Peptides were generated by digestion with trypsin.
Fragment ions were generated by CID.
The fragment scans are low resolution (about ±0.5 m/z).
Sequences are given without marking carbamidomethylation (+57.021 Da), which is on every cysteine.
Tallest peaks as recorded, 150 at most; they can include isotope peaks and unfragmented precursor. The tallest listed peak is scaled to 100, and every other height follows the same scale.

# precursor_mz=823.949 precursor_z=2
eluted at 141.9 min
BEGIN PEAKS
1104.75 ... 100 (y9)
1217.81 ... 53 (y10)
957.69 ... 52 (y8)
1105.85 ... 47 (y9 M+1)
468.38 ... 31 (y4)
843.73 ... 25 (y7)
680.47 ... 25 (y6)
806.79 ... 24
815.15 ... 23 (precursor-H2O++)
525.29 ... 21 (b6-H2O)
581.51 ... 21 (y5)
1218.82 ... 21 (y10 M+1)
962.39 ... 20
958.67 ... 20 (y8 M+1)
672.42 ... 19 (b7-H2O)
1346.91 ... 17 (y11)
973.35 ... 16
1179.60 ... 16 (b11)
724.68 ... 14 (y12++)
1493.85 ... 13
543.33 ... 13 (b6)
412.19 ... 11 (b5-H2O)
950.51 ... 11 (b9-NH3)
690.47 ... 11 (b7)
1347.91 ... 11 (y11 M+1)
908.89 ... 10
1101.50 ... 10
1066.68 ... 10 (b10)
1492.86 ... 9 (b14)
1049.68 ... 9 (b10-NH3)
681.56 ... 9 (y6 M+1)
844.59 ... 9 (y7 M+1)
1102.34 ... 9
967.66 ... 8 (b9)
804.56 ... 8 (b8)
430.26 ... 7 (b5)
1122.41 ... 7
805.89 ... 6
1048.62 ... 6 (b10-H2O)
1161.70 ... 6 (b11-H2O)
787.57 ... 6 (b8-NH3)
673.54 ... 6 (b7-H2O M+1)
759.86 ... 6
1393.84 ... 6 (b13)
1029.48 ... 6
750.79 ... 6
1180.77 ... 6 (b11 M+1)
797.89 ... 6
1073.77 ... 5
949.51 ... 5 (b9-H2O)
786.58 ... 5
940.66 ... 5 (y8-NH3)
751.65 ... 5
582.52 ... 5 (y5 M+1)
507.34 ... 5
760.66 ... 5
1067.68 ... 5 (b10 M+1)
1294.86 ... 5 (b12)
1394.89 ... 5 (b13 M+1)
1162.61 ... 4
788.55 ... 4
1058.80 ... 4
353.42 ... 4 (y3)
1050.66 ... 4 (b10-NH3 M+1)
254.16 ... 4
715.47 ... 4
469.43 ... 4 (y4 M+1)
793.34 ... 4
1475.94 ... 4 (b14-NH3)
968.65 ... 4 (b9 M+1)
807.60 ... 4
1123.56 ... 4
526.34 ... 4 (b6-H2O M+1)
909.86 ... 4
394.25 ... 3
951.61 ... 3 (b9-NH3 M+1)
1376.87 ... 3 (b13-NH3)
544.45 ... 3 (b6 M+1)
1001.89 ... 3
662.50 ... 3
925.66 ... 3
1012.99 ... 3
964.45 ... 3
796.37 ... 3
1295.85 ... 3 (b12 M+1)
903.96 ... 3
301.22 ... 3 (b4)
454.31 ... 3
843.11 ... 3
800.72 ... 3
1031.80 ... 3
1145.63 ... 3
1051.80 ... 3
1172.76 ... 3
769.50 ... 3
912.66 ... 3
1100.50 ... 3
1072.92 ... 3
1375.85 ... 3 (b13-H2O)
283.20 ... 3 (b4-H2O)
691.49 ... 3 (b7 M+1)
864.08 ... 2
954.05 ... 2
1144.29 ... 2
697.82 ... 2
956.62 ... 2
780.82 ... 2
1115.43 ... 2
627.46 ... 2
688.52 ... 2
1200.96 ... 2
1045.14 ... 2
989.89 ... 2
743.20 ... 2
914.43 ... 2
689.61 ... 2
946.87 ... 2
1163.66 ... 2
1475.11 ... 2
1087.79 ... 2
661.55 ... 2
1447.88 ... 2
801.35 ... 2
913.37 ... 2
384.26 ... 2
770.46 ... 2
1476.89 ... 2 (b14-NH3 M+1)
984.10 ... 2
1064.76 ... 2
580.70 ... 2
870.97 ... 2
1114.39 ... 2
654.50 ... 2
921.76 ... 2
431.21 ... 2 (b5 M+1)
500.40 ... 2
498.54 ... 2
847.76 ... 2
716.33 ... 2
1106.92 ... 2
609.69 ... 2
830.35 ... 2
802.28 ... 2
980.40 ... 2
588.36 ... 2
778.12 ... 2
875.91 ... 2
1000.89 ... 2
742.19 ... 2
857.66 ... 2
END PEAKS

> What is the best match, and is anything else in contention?
GAATELFNYVIDVVK(+8), near certain, 99%

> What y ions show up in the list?
y3, y4, y5, y6, y7, y8, y9, y10, y11 and y12.

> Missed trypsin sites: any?
No.

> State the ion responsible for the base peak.
m/z 1104.75 is y9: the last 9 residues (FNYVIDVVK), charge 1+.

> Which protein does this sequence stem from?
Acetyltransferase, GNAT family protein (NWMN_1331, A0A0H3KGF0), residues 100 to 114.